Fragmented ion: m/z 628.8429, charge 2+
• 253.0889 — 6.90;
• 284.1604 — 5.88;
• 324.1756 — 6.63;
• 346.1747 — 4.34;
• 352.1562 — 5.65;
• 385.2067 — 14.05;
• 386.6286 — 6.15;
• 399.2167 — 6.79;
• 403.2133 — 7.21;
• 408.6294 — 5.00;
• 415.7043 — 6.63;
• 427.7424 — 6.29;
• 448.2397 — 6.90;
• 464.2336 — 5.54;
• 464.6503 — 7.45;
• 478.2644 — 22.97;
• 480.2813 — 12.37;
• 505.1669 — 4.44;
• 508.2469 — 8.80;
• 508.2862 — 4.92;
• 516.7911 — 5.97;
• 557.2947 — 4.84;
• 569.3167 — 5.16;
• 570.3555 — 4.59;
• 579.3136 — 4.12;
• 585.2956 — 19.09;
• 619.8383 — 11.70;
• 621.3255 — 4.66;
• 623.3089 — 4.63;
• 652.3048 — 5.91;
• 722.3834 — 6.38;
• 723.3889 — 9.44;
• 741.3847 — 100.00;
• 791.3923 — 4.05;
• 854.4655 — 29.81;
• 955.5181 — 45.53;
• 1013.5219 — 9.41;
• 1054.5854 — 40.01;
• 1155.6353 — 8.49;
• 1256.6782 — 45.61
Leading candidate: TTVTLGVHDVSK, near certain, 99%
Calculated mass: 1255.6772 Da
Mass error: -4.7 ppm
Cleavages seen: 7 of 11
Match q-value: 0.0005
Protein match: Mast cell protease 1 (Mcpt1, P09650)
Residues: 71-82
Precursor neutral mass: 1255.671 Da
Stretches of unproven order: G6-V7, D9-K12
Explained peaks: 284.1604 (b3-H2O+), 385.2067 (b4-H2O+), 403.2133 (b4+), 427.7424 (y8++), 448.2397 (y4+), 478.2644 (y9++), 569.3167 (y11-H2O++), 585.2956 (y5+), 619.8383 (precursor-H2O++), 723.3889 (y7-H2O+), 741.3847 (y7+), 854.4655 (y8+), 955.5181 (y9+), 1054.5854 (y10+), 1155.6353 (y11+), 1256.6782 (precursor+)

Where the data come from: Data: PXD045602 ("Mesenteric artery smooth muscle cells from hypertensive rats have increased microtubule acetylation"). Sample: Rattus norvegicus. Recorded for this sample: material: mesenteric artery; extract: anti-acetylated tubulin immunoprecipitation, trypsin and Glu-C digest. Proteolytic enzyme: trypsin. Analysis was carried out on timsTOF Pro. These are deconvoluted peaks, so an ion of higher charge, the precursor included, can appear at its 1+ m/z.